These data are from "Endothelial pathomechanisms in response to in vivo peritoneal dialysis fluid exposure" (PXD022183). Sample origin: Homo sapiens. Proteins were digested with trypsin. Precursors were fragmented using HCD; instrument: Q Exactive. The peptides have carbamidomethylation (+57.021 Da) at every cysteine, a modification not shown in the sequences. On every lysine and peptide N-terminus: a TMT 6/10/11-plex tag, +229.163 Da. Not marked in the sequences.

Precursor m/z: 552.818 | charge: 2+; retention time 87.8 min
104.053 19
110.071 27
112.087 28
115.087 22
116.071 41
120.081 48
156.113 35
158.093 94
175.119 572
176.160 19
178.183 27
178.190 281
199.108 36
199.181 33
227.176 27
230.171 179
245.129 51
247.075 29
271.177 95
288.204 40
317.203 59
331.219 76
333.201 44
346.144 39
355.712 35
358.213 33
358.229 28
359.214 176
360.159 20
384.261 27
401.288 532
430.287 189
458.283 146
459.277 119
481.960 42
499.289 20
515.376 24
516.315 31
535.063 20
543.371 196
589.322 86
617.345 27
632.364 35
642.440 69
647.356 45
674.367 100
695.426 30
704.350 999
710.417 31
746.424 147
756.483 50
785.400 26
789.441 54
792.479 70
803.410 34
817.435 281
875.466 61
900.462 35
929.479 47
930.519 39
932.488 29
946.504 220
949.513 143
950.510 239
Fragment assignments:
104.053 imm. M
112.087 imm. R-NH3
158.093 y1-NH3
175.119 y1
199.181 internal LL-CO
227.176 internal LL
230.171 cleaved tag
247.075 internal MD
271.177 y2-NH3
288.204 y2
331.219 a1
346.144 internal VMD
359.214 b1
360.159 internal MDL
384.261 y3-NH3
401.288 y3
430.287 a2
458.283 b2
499.289 y4-NH3
516.315 y4
589.322 b3
647.356 y5
704.350 b4
746.424 y6
789.441 a5
817.435 b5
930.519 b6
Best match: EVMDLLR
Conf.: 99%
Alternatives: none
Modifications: only the fixed ones
Protein: Laminin subunit gamma-1 (LAMC1, P11047)